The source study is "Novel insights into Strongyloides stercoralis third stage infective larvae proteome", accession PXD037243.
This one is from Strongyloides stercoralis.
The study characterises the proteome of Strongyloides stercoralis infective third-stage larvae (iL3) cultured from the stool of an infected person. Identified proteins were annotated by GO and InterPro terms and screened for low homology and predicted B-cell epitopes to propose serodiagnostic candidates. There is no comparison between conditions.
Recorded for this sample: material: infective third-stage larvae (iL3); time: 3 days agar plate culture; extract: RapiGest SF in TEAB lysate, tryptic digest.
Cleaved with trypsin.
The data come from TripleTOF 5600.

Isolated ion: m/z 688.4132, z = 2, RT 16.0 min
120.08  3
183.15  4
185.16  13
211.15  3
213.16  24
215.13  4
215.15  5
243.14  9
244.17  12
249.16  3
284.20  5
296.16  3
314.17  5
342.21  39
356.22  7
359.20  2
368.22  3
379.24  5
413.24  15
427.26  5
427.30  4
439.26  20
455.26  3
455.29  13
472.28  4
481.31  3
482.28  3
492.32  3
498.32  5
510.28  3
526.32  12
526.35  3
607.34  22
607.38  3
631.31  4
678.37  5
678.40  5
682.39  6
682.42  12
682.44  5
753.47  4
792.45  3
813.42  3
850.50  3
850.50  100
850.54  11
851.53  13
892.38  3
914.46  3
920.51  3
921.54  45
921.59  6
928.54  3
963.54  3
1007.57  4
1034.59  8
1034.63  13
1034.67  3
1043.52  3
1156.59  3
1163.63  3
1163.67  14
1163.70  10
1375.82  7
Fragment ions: 244.17 = y2 +PK | 359.20 = y3 +D | 472.28 = y4 +L | 682.42 = y6 +PI | 753.47 = y7 +A | 850.50 = y8 +P | 921.54 = y9 +A | 1034.63 = y10 +I | 1163.67 = y11 +E | 213.16 = b2 +VI | 342.21 = b3 +E | 455.29 = b4 +I | 526.32 = b5 +A | 455.26 = y4-NH3 | 368.22 = y7-H2O++ | 185.16 = a2 | 427.30 = a4 | 183.15 = int PI-CO | 211.15 = int PI | 243.14 = int IE | 379.24 = int PAPI | 427.26 = int IEIA | 439.26 = int PILD | 492.32 = int PAPIL
Best candidate: VIEIAPAPILDPK (firm)
Calculated monoisotopic mass: 1374.8123 Da | Precursor neutral mass: 1374.812 Da | Order not shown by the fragments: V1-I2, P8-I9, P12-K13